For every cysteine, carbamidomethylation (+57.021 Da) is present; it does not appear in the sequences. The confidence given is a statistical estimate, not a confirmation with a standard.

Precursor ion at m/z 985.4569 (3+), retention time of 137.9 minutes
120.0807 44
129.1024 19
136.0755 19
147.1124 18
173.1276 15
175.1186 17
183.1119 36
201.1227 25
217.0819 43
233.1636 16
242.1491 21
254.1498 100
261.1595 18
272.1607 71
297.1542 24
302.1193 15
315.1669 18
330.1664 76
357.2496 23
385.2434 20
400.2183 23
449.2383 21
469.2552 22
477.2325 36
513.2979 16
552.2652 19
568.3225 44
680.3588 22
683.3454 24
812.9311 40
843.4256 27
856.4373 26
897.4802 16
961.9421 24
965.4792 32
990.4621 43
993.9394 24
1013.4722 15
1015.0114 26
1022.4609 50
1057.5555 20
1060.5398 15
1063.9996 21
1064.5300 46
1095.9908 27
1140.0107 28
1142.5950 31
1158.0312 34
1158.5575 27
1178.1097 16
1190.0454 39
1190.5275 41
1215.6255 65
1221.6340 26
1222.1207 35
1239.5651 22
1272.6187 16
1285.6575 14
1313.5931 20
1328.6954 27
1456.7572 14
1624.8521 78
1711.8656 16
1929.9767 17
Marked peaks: [(254.1498, "int. GPV"), (330.1664, "b3"), (1022.4609, "y17²⁺"), (568.3225, "y4"), (120.0807, "imm(F)"), (217.0819, "b2"), (990.4621, "y17-CH4SO²⁺"), (1190.0454, "y20²⁺"), (477.2325, "b4"), (1158.0312, "y20-CH4SO²⁺"), (1095.9908, "y18²⁺"), (683.3454, "y5"), (993.9394, "y16²⁺"), (961.9421, "y16-CH4SO²⁺"), (469.2552, "y3"), (1239.5651, "y21²⁺"), (449.2383, "y7²⁺"), (136.0755, "imm(Y)"), (175.1186, "y1"), (897.4802, "y7"), (1272.6187, "y10-CH4SO"), (1060.5398, "y8")]
Peptide: TDIFVTSFGPVSDHDM(+15.99)EYTIDVFFR (99%)
Modifications: oxidation on M16 | Calculated monoisotopic mass: 2953.3480 Da | Precursor error: +0.3 ppm | Order not shown by the fragments: T1-D2, T6-S7, P10-E17, T19-I20

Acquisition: Material from Mus musculus was analysed. Recorded for this sample: genotype: wild type; material: forebrain; extract: integral membrane fraction (carbonate-extracted); time: adult. The sample was digested using trypsin.